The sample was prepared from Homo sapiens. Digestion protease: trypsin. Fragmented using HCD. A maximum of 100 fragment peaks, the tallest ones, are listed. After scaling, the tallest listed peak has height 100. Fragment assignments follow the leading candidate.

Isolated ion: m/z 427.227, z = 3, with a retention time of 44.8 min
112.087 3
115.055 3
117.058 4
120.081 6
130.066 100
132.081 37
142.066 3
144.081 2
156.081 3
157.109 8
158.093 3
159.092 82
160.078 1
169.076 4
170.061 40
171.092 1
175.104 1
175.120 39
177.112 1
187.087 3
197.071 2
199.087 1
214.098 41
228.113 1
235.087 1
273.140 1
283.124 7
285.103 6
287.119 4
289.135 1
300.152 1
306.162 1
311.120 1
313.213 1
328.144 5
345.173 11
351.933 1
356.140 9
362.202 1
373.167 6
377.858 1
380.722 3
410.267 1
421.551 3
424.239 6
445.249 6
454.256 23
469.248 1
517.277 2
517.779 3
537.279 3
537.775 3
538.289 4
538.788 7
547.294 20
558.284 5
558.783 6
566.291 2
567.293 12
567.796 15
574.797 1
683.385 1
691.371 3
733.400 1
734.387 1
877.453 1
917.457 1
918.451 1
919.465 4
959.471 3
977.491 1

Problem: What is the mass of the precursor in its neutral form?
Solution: In daltons, 1278.659, from (m/z − 1.00728) × 3.

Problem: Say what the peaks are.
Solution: [(112.087, "imm R-NH3"), (120.081, "imm F"), (157.109, "y1-H2O"), (158.093, "y1-NH3"), (159.092, "imm W"), (175.120, "y1"), (313.213, "y2-H2O"), (345.173, "a2"), (373.167, "b2"), (380.722, "y5++"), (421.551, "prec-NH3+++"), (445.249, "y6-H2O++"), (454.256, "y6++"), (538.289, "y7-H2O++"), (538.788, "y7-NH3++"), (547.294, "y7++")]

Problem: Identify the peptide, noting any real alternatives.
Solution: WWFSWRRR
Posterior probability: 95%

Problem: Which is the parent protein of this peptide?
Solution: Phosphatidate phosphatase LPIN3 (LPIN3, Q9BQK8), residues 527 to 534.

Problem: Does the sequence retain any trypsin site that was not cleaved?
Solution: n = 2; after R6 and R7.